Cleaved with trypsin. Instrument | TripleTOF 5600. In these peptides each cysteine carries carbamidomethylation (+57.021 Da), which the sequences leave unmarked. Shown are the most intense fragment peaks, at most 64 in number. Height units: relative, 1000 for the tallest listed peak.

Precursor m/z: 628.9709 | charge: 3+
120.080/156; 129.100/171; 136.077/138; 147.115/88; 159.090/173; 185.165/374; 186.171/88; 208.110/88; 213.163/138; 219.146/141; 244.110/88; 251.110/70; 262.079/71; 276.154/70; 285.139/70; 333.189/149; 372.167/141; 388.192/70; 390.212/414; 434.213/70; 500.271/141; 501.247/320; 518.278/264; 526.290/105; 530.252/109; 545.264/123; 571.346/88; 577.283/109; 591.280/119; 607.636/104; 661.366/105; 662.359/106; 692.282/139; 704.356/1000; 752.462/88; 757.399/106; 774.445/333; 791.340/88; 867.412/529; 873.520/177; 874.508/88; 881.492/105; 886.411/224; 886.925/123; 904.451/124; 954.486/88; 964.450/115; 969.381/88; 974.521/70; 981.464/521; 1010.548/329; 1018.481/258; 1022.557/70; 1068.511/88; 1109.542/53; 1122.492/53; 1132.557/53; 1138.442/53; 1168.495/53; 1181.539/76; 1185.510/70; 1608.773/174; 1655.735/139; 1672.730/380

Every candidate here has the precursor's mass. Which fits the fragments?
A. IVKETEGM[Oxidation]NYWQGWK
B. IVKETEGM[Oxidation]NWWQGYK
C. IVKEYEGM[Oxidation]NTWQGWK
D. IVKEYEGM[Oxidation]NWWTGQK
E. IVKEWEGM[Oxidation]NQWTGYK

Answer: A, IVKETEGM[Oxidation]NYWQGWK.

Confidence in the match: near certain, 99%
Peak labels: 136.077 is Imm-Y | 147.115 is y1 | 159.090 is Imm-W | 185.165 is a2 | 213.163 is b2 | 244.110 is internal GW | 333.189 is y2 | 372.167 is internal WQG | 390.212 is y3 | 434.213 is y6²⁺ | 501.247 is y4-NH3 | 518.278 is y4 | 571.346 is b5 | 591.280 is b10²⁺ | 607.636 is p-CH4SO³⁺ | 704.356 is y5 | 757.399 is b7 | 867.412 is y6 | 886.411 is y14²⁺ | 904.451 is b8 | 954.486 is b9-CH4SO | 964.450 is y7-NH3 | 981.464 is y7 | 1018.481 is b9 | 1168.495 is y9-NH3 | 1181.539 is b10 | 1185.510 is y9 | 1655.735 is y13-NH3 | 1672.730 is y13